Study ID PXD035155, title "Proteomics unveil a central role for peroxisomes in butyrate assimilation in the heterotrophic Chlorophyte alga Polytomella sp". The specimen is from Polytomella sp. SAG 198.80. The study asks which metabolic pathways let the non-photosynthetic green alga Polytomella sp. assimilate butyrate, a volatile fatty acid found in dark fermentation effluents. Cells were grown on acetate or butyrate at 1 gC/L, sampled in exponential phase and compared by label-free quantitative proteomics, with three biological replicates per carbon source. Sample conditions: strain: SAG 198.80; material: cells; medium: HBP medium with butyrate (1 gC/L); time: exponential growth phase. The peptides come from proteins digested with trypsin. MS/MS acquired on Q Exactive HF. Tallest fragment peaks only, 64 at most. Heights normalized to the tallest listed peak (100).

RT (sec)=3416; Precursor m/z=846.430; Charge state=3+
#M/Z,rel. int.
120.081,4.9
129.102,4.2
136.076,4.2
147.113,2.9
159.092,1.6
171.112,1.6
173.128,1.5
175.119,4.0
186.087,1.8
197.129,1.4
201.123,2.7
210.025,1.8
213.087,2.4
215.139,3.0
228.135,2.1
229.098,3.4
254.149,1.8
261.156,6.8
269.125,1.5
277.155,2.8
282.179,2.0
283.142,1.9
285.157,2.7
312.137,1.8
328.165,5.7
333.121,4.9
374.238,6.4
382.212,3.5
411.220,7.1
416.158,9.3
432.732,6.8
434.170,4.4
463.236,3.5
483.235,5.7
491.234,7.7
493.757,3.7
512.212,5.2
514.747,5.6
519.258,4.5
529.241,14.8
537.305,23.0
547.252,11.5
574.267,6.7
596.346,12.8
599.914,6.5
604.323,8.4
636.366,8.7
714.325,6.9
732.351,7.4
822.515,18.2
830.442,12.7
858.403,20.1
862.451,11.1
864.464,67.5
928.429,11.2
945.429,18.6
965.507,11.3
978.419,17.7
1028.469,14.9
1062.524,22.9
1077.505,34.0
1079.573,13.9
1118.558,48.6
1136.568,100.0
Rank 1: ANM[Oxidation]TIANNVTELIGNTPMVYLNK (secure, 99%)
Matched intensity: 67%
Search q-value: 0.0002
Protein match: Cysteine synthase (A6XGU9)
Protein positions: 12-34
Neutral mass: 2536.268 Da
Order taken from the database: A1-N2, A6-V9, T10-I13, G14-N15, P17-M18
Fragment ions:
ion	m/z
y1	147.113
y2	261.156
y3	374.238
y4	537.305
y5	636.366
y7	864.464
y7(2+)	432.732
y8	965.507
y10	1136.568
b2	186.087
b3	333.121
b4	434.170
b5	547.252
b9	945.429
y1-H2O	129.102
y9-NH3	1062.524
y10-H2O	1118.558
b3-CH4SO	269.125
b4-H2O	416.158
b5-H2O	529.241
b7-H2O	714.325
b9-NH3	928.429
b10-H2O	1028.469
a5	519.258
internal-IG	171.112
internal-VT-CO	173.128
internal-TI-H2O	197.129
internal-VT	201.123
internal-TI	215.139
internal-LN	228.135
internal-PM	229.098
internal-YL	277.155
internal-IGN	285.157
internal-PMV	328.165
internal-PMVY	491.234
imm. Y	136.076